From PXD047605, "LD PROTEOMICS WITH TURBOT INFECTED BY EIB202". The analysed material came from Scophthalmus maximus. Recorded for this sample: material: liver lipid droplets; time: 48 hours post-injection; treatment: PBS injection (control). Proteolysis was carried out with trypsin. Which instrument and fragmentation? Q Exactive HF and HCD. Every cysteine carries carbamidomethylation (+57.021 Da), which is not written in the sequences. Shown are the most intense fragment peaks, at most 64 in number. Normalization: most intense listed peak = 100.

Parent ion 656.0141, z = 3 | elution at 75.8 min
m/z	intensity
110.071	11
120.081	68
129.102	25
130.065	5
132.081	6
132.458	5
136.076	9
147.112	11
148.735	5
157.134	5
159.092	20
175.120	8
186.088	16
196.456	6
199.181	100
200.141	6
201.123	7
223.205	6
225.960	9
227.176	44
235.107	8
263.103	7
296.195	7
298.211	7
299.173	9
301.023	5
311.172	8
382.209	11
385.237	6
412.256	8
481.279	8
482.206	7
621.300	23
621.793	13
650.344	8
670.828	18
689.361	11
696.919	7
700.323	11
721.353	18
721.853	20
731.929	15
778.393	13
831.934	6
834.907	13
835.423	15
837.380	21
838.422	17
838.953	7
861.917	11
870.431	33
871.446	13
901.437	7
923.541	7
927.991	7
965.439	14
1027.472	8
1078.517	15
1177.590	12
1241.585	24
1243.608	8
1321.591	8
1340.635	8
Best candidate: LLANLTVYIQHFAGMM[+15.9949]K (confidence 0.50); or LLANLTVYIQHFAGM[+15.9949]MK (confidence 0.45)
The site of the modification is ambiguous.
Precursor neutral mass: 1965.020 Da
Fragment assignments, assuming the first:
  147.112 y1
  482.206 y4
  700.323 y6
  837.380 y7
  965.439 y8
  1078.517 y9
  1241.585 y10
  621.300 y10^2
  1340.635 y11
  670.828 y11^2
  721.353 y12^2
  834.907 y14^2
  870.431 y15^2
  227.176 b2
  298.211 b3
  412.256 b4
  129.102 y1-H2O
  901.437 y8-CH4SO
  1177.590 y10-CH4SO
  861.917 y15-NH3^2
  199.181 a2
  650.344 p-NH3^3
  186.088 internal-AN
  201.123 internal-TV
  299.173 internal-LAN
  110.071 imm(H)
  120.081 imm(F)
  136.076 imm(Y)
  721.853 y12^2 13C